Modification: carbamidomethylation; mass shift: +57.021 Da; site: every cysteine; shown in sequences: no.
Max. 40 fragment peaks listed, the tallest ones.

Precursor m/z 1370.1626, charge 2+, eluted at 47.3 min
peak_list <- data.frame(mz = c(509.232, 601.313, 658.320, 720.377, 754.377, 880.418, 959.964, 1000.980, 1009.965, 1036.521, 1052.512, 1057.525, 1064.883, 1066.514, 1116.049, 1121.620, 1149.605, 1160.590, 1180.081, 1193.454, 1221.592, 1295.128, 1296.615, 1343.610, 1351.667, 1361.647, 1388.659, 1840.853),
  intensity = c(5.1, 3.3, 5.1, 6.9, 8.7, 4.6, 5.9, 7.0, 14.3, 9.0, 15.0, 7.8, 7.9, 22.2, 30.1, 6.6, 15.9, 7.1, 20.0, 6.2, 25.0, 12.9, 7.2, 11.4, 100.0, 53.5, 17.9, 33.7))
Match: GPFENLLQHLSDPW[Dioxidation]HNTIVQTFN (0.35)
Observed mass: 2738.311 Da
Annotated peaks: 509.232: y4, 1388.659: y11, 1840.853: y15, 658.320: b6, 1036.521: b9 +LQH, 1149.605: b10 +L, 1351.667: b12 +SD, 1009.965: b17(2+), 1066.514: b18(2+) +I, 1116.049: b19(2+) +V, 1180.081: b20(2+) +Q, 754.377: b7-17, 1221.592: b21-18(2+), 1295.128: b22-18(2+), 1361.647: p-17(2+)

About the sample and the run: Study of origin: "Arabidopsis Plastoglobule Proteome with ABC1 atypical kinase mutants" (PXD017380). Species: Arabidopsis thaliana. Experimental condition: strain: Col-0; time: 2.5 weeks growth; medium: soil, 16 hour photoperiod. Proteolytic enzyme: trypsin. Data acquired on Q Exactive.